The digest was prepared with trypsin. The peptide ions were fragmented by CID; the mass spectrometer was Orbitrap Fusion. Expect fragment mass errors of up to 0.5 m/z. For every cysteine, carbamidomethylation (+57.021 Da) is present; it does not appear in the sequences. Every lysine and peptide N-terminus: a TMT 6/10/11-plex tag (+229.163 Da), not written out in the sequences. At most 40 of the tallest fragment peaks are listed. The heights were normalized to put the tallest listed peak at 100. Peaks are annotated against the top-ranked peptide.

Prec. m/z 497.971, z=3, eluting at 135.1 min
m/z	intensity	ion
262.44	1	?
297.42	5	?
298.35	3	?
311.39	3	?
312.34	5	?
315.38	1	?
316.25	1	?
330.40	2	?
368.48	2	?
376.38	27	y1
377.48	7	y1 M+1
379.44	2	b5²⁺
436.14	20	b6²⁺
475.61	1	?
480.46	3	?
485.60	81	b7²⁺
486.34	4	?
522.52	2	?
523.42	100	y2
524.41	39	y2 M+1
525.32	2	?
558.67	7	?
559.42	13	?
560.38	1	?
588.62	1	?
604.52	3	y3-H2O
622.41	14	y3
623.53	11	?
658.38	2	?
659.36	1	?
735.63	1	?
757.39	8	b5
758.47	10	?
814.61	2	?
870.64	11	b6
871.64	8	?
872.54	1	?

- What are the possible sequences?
  EMPAVLVFK
Confidence: 0.99
Other candidates: none close